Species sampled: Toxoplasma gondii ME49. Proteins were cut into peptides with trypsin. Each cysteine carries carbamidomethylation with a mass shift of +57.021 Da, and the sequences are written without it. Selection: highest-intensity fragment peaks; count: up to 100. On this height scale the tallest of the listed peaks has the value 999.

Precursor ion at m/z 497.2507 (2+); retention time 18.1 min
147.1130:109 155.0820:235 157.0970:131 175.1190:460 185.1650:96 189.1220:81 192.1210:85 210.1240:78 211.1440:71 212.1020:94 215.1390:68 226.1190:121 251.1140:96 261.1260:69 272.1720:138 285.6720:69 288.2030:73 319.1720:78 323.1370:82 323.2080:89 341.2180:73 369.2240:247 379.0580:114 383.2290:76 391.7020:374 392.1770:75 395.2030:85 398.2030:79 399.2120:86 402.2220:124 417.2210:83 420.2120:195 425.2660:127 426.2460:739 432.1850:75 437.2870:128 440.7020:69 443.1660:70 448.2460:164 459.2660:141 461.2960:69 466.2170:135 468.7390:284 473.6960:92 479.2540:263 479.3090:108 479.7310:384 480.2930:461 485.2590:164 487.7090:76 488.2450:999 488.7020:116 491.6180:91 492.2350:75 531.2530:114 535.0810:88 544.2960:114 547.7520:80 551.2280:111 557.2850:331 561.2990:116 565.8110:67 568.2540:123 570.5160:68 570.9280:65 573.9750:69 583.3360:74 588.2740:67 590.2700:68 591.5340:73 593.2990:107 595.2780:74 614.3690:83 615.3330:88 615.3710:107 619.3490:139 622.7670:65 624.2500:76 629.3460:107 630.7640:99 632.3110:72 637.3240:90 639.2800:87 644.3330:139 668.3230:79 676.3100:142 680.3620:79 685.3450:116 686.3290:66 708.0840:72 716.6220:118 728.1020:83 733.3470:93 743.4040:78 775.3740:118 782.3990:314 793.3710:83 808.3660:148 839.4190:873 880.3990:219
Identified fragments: y1 at 175.1190; y2 at 272.1720; y3 at 369.2240; y4 at 426.2460; y5 at 557.2850; y6 at 685.3450; y7 at 782.3990; y7++ at 391.7020; y8 at 839.4190; y8++ at 420.2120; y9++ at 468.7390; b2 at 155.0820; b3 at 212.1020; b6 at 568.2540; y6-NH3 at 668.3230; b6-NH3 at 551.2280; precursor-H2O++ at 488.2450
Possible sequences: {"GPGPQMGPPR": "99%"}
Modifications: none
Elemental formula: C42H68N14O12S
Calculated mass: 992.4862 Da
Mass error: +0.7 ppm
Share of listed intensity explained: 40%
Bonds covered: 9 of 9
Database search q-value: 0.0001
Species: Toxoplasma gondii
Stretches of unproven order: none